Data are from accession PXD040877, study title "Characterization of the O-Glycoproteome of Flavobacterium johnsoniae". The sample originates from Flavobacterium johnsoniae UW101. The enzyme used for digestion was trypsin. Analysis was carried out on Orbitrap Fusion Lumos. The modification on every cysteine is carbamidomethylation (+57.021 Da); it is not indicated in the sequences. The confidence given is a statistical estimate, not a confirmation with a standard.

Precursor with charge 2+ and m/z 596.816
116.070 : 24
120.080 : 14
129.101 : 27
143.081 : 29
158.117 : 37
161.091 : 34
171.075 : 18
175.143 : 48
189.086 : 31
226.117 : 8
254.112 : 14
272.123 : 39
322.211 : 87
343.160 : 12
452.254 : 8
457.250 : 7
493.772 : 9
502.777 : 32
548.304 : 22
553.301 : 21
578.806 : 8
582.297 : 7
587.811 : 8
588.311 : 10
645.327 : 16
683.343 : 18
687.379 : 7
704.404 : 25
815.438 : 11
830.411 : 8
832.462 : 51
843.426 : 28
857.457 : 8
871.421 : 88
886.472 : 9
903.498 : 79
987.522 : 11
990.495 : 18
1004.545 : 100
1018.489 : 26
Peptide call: no confident match